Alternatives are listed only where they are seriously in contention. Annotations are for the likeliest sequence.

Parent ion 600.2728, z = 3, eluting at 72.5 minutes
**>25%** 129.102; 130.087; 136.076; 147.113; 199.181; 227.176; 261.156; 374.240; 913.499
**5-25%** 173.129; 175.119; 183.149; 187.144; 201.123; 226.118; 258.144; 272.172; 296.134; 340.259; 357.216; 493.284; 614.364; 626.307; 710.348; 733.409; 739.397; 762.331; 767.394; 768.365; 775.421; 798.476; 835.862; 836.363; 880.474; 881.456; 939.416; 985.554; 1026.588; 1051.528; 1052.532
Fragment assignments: 147.113 [y1], 835.862 [y14++], 710.348 [b6], 762.331 [b13++], 129.102 [y1-H2O], 130.087 [y1-NH3], 258.144 [y2-H2O], 136.076 [immonium Y], 836.363 [y14++ 13C]
Proposed peptide: KFGYVDFESAEDLEK with a sodium ion in place of a proton (+21.982 Da) (unlocalised) (40%)
Observed mass: 1797.797 Da

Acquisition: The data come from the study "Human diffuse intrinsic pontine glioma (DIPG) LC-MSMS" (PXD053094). Sample organism: Homo sapiens. Protease for the digest: trypsin. The measurements used Q Exactive HF as the mass spectrometer and HCD for fragmentation.